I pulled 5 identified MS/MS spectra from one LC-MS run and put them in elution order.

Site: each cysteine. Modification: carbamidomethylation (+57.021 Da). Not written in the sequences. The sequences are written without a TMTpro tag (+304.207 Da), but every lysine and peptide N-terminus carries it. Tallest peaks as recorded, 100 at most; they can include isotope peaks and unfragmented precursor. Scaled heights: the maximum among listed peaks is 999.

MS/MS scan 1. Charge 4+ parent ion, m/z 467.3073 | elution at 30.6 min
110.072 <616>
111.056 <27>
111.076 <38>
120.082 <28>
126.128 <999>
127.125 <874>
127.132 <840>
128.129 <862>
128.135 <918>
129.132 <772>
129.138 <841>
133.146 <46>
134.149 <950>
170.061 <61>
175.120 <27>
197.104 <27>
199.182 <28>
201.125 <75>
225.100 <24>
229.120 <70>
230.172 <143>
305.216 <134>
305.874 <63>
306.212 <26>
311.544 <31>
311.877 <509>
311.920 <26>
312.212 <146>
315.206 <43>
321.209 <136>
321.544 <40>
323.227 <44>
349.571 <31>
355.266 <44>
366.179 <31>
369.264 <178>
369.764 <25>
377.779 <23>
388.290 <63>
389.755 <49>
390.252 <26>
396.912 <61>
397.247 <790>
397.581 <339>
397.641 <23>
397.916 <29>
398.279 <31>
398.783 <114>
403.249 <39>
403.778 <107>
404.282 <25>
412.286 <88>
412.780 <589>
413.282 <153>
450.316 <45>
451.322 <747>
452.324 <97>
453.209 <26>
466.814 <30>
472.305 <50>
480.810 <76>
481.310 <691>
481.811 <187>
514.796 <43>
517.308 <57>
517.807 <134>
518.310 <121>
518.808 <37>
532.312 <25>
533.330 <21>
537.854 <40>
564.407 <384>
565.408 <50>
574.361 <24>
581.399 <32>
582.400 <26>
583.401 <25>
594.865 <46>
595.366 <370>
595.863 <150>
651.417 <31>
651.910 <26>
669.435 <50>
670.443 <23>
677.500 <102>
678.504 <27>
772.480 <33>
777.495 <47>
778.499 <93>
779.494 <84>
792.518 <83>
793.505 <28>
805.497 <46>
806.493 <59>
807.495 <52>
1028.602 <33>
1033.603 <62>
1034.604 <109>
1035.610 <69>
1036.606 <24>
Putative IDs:
- KSHLDLLK [firm, 99%]
Molecular formula: C67[13C]21H151N15[15N]6O21 | Taxon: Mus musculus | Observed mass: 1865.200 Da
Fragment annotation: immonium H at 110.072, immonium H iso1 at 111.076, reporter ion at 126.128, reporter ion at 127.125, reporter ion at 127.132, reporter ion at 128.129, reporter ion at 128.135, reporter ion at 129.132, reporter ion at 129.138, reporter ion at 133.146, reporter ion at 134.149, int SH-CO at 197.104, int LD-CO at 201.125, int SH at 225.100, int LD at 229.120, cleaved tag at 305.216, b3³⁺ at 321.209, b3³⁺ iso1 at 321.544, int HLD at 366.179, b1²⁺ at 369.264, b1²⁺ iso1 at 369.764, b5³⁺ at 397.247, b5³⁺ iso1 at 397.581, b5³⁺ iso2 at 397.916, b2-H2O²⁺ at 403.778, b2-H2O²⁺ iso1 at 404.282, b2²⁺ at 412.780, b2²⁺ iso1 at 413.282, y1 at 451.322, y1 iso1 at 452.324, int SHLD at 453.209, b3-H2O²⁺ at 472.305, b3²⁺ at 481.310, b3²⁺ iso1 at 481.811, b4²⁺ at 537.854, y2 at 564.407, y2 iso1 at 565.408, b5²⁺ at 595.366, b5²⁺ iso1 at 595.863, b6²⁺ at 651.910, y4 at 792.518

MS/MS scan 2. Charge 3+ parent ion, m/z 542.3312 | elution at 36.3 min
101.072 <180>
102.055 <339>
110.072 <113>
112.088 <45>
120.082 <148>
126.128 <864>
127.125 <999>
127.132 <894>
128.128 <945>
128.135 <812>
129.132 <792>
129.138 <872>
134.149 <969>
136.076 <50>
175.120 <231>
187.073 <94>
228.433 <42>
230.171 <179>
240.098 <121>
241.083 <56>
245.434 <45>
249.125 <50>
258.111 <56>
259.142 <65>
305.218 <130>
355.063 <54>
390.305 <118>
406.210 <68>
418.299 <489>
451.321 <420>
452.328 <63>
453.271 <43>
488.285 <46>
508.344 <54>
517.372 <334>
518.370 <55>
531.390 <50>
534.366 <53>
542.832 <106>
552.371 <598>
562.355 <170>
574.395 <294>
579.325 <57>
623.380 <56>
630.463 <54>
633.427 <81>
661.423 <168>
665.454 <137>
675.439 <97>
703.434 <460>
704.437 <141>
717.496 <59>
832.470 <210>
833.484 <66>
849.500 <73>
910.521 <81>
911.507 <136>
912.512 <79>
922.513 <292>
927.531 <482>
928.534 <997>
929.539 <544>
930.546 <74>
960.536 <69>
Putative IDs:
- LVGEEQLTK [firm, 99%]
Molecular formula: C60[13C]14H127N13[15N]4O22 | Taxon: Mus musculus | Observed mass: 1623.972 Da
Fragment annotation: immonium Q at 101.072, immonium E at 102.055, reporter ion at 126.128, reporter ion at 127.125, reporter ion at 127.132, reporter ion at 128.128, reporter ion at 128.135, reporter ion at 129.132, reporter ion at 129.138, reporter ion at 134.149, cleaved tag at 305.218, a1 at 390.305, b1 at 418.299, y1 at 451.321, y1 iso1 at 452.328, y5-NH3²⁺ at 453.271, b2 at 517.372, b2 iso1 at 518.370, y2 at 552.371, b3 at 574.395, y3 at 665.454, a4 at 675.439, b4 at 703.434, b4 iso1 at 704.437, b5 at 832.470, b6 at 960.536

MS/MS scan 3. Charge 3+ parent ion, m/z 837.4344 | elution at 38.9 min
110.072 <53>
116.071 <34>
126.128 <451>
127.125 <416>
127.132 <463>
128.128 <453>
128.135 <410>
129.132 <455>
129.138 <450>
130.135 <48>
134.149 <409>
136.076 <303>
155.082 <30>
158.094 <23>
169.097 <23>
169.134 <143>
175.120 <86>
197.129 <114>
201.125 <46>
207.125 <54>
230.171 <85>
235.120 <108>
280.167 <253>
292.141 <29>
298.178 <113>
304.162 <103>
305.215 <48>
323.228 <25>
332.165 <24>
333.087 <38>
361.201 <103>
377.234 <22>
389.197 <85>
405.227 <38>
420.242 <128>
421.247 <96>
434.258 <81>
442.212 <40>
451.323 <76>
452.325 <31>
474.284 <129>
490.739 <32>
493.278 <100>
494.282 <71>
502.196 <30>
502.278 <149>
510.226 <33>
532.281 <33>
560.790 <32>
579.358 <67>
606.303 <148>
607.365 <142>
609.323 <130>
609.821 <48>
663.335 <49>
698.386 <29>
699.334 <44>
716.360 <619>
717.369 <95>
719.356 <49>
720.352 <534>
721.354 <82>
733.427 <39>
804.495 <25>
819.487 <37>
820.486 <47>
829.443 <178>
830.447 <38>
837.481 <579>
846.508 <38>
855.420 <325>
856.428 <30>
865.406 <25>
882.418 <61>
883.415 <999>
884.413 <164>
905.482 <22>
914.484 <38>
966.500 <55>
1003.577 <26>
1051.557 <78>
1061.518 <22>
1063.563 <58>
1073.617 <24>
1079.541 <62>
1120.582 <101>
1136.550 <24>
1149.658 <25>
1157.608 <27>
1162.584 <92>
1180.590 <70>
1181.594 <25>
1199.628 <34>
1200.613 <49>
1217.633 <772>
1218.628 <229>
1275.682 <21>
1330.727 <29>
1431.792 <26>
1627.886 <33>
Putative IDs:
- EGDGGYPVTIPGPHLPVSEER [firm, 99%]
Molecular formula: C105[13C]7H173N27[15N]2O36 | Taxon: Mus musculus | Observed mass: 2509.281 Da
Fragment annotation: immonium H at 110.072, reporter ion at 126.128, reporter ion at 127.125, reporter ion at 127.132, reporter ion at 128.128, reporter ion at 128.135, reporter ion at 129.132, reporter ion at 129.138, reporter ion at 130.135, reporter ion at 134.149, immonium Y at 136.076, int PG at 155.082, y1-NH3 at 158.094, int PV-CO at 169.134, y1 at 175.120, int PV at 197.129, int VT at 201.125, int PH-CO at 207.125, int PH at 235.120, int PVT-H2O at 280.167, int GPH at 292.141, int PVT at 298.178, y2 at 304.162, cleaved tag at 305.215, int PGPH at 389.197, int GPHL at 405.227, b1 at 434.258, int PGPHL at 502.278, y9²⁺ at 532.281, y10²⁺ at 560.790, b3 at 606.303, y11²⁺ at 609.323, y11²⁺ iso1 at 609.821, b4 at 663.335, y6-NH3 at 699.334, y6 at 716.360, y6 iso1 at 717.369, b5 at 720.352, b5 iso1 at 721.354, y7 at 829.443, y7 iso1 at 830.447, a6 at 855.420, a6 iso1 at 856.428, b6-H2O at 865.406, b6 at 883.415, b6 iso1 at 884.413, y8 at 966.500, b8-H2O at 1061.518, y9 at 1063.563, b8 at 1079.541, y10 at 1120.582, b9-H2O at 1162.584, b9 at 1180.590, b9 iso1 at 1181.594, y11-H2O at 1199.628, y11-NH3 at 1200.613, y11 at 1217.633, y11 iso1 at 1218.628, b10-H2O at 1275.682, y12 at 1330.727, y13 at 1431.792, y15 at 1627.886

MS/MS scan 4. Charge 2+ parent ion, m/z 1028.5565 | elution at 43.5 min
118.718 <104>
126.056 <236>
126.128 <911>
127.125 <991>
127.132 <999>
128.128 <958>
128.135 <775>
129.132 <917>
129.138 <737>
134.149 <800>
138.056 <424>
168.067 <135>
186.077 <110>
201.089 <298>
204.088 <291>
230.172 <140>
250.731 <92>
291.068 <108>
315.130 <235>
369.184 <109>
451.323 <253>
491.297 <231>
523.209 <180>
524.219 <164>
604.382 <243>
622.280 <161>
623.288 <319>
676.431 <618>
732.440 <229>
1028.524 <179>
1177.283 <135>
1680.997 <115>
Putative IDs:
- WLQPDSYADPQK [good, 90%]
Molecular formula: C82[13C]14H144N18[15N]4O27 | Taxon: Mus musculus | Observed mass: 2055.098 Da
Fragment annotation: reporter ion at 126.128, reporter ion at 127.125, reporter ion at 127.132, reporter ion at 128.128, reporter ion at 128.135, reporter ion at 129.132, reporter ion at 129.138, reporter ion at 134.149, y1 at 451.323, b1 at 491.297, b2 at 604.382, y3 at 676.431, b3 at 732.440

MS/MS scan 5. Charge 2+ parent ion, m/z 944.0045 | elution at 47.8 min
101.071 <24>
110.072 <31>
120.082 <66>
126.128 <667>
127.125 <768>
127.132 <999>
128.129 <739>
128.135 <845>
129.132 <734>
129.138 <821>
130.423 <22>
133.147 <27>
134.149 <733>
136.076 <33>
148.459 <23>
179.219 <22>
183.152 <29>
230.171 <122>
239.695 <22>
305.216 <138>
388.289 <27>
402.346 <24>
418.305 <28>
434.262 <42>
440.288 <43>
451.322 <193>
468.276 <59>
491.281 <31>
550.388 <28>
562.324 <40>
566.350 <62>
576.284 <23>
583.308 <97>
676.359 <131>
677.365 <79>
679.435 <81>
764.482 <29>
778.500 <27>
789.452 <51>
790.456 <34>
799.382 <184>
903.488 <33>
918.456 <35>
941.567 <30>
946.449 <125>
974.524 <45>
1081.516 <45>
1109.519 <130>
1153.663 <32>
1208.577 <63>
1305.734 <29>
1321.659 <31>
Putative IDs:
- YDTDFYVLDK [good, 90%]
Molecular formula: C76[13C]14H133N13[15N]4O26 | Taxon: Mus musculus | Observed mass: 1885.994 Da
Fragment annotation: immonium F at 120.082, reporter ion at 126.128, reporter ion at 127.125, reporter ion at 127.132, reporter ion at 128.129, reporter ion at 128.135, reporter ion at 129.132, reporter ion at 129.138, reporter ion at 133.147, reporter ion at 134.149, immonium Y at 136.076, cleaved tag at 305.216, a1 at 440.288, y1 at 451.322, b1 at 468.276, y2 at 566.350, b2 at 583.308, y3 at 679.435, y4 at 778.500, b4 at 799.382, a5 at 918.456, y5 at 941.567, b5 at 946.449, a6 at 1081.516, b6 at 1109.519, b7 at 1208.577, b8 at 1321.659

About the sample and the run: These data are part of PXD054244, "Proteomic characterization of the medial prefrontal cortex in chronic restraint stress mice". The origin of the sample is Mus musculus. Recorded for this sample: material: medial prefrontal cortex. The sample was digested using trypsin. Mass spectrometer: Orbitrap Fusion Lumos.